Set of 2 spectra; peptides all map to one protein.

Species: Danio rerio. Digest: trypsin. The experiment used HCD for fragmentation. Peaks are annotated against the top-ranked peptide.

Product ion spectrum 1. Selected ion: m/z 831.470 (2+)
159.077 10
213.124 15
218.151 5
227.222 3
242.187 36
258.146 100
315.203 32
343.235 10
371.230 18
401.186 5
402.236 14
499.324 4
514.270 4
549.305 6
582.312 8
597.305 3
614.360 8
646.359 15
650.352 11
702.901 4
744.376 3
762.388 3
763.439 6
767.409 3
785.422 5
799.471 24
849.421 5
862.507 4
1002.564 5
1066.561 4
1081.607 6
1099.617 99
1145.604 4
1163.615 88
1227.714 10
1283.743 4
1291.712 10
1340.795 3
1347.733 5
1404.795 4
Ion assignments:
258.146 b3
1099.617 y11-CH4SO
1163.615 y11
242.187 internal LK
315.203 y3
799.471 precursor-CH4SO^2+
371.230 b4
646.359 y12^2+
402.236 y4
650.352 y6
1291.712 y12
1227.714 y12-CH4SO
159.077 b2
343.235 a4
614.360 y12-CH4SO^2+
582.312 y11^2+
549.305 y5
763.439 y7
1347.733 b13
401.186 internal PGM[+15.9949]V
218.151 y2
1002.564 y10-CH4SO
1066.561 y10
1145.604 y11-H2O
702.901 y13^2+
499.324 b5
514.270 internal PGM[+15.9949]VL
1404.795 y13
862.507 y8
1283.743 b13-CH4SO
1340.795 y13-CH4SO
Best match: TGVLKPGM[+15.9949]VLTFSPAK, 0.95

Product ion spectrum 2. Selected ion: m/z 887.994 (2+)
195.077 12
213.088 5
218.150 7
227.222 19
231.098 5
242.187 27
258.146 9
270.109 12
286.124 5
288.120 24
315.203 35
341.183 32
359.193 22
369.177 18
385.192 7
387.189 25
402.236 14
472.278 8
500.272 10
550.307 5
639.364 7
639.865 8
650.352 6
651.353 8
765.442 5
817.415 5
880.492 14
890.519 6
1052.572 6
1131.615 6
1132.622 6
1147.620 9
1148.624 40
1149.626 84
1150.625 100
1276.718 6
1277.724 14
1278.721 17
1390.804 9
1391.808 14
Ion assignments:
315.203 y3
387.189 b4
288.120 b3
359.193 a4
369.177 b4-H2O
402.236 y4
270.109 b3-H2O
500.272 b5
258.146 internal TGV
1147.620 y11
472.278 a5
385.192 internal PGMV
218.150 y2
650.352 y6
231.098 b2
213.088 b2-H2O
286.124 internal PGM
Best match: ETGVLKPGMVLTFSPAK, 0.99

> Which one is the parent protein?
Elongation factor 1-alpha (eef1a1l3, Q7ZWA1).

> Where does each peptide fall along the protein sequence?
ETGVLKPGMVLTFSPAK (293-309), TGVLKPGMVLTFSPAK (294-309).

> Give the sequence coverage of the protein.
Sequence coverage: 17/483 residues, 4%.